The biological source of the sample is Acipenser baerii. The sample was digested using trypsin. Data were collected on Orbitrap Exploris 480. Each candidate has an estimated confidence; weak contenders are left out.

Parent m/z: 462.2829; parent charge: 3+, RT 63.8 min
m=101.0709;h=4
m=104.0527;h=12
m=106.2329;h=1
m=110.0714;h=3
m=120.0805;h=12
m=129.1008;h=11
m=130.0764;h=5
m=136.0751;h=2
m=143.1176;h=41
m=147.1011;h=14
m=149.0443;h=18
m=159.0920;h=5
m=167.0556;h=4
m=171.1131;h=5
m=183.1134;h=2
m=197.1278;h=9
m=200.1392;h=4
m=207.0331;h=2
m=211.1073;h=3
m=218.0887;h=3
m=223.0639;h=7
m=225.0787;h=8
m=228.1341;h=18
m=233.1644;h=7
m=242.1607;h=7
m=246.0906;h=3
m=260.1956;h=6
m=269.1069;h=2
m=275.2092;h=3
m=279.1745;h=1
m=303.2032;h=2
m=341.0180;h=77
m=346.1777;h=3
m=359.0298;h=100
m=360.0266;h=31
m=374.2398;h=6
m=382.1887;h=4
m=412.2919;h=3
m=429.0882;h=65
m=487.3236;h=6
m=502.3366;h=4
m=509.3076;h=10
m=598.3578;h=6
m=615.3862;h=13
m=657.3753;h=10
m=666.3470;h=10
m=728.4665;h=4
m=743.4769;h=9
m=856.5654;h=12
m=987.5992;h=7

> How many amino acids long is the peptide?
Length: 12 residues.

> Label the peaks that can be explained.
275.21	y2
502.34	y4
743.48	y6
856.57	y7
987.60	y8
171.11	b2
129.10	y1-H2O
143.12	a2
101.07	imm. Q
104.05	imm. M

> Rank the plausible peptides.
GILNMLQINIKK
Chance of being right: 0.98

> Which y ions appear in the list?
y2, y4, y6, y7 and y8.

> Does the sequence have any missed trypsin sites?
missed=1; after K11.

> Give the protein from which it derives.
Guanylate cyclase (EOD39_8564, A0A662YZ26, Acipenser ruthenus), residues 1416 to 1427 (shared; other genes: 1).

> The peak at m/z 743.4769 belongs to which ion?
Identity of m/z 743.4769: y6 - the last 6 residues (QINIKK), charge 1+.